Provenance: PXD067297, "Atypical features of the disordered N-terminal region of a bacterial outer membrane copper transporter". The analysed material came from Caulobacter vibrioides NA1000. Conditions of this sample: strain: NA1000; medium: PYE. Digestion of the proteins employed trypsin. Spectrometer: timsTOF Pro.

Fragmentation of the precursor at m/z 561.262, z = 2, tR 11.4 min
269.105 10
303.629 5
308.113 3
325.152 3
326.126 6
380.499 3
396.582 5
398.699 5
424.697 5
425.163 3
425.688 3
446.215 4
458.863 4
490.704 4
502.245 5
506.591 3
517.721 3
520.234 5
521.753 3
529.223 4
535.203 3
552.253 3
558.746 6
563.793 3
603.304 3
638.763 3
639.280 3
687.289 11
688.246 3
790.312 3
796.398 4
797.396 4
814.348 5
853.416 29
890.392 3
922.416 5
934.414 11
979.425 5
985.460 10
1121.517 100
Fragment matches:
ion	m/z
y8	796.40
y8++	398.70
y9	853.42
b2	269.11
b3	326.13
b5	520.23
b9	890.39
b3-H2O	308.11
precursor-H2O++	552.25
precursor	1121.52
Likeliest peptide: HMGPPPGTDGR - good
Formula: C46H72N16O15S
Bond coverage: 4 of 10
Protein match: Single domain receiver protein CleA (cleA, A0A0H3C5X2)
Order taken from the database: H1-M2, P6-D9, G10-R11